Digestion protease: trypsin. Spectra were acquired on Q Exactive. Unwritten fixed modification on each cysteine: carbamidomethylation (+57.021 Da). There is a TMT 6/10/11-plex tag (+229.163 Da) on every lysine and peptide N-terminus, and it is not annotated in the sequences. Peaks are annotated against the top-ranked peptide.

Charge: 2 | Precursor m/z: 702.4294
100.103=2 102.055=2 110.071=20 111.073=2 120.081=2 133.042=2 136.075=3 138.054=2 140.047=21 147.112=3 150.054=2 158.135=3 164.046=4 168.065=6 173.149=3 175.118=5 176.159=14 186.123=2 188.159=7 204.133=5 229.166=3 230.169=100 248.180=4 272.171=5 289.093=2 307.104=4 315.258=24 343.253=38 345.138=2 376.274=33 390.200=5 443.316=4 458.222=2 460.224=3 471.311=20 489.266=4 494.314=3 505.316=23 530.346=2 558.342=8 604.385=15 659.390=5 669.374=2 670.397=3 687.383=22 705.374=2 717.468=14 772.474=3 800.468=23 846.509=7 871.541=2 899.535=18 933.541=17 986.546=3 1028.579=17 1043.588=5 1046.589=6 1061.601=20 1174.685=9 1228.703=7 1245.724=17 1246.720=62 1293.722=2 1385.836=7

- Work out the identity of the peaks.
  376.274 y1 +K, 505.316 y2 +E, 604.385 y3 +V, 717.468 y4 +L, 846.509 y5 +E, 933.541 y6 +S, 1061.601 y7 +Q, 343.253 b1 +I, 471.311 b2 +Q, 558.342 b3 +S, 687.383 b4 +E, 800.468 b5 +L, 899.535 b6 +V, 1028.579 b7 +E, 1043.588 y7-H2O, 669.374 b4-H2O, 315.258 a1, 443.316 a2, 530.346 a3, 659.390 a4, 772.474 a5, 871.541 a6, 345.138 internal QSE, 458.222 internal QSEL, 102.055 immonium E, 230.169 intact tag

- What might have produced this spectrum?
  IQSELVEK 99%

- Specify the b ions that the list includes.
  b1, b2, b3, b4, b5, b6 and b7.

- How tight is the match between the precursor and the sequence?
  The error is +0.4 ppm, given a calculated m/z of 702.4291.

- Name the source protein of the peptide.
  dynamin GTPase (NEMVEDRAFT_v1g191557, A7SN34), residues 664 to 671.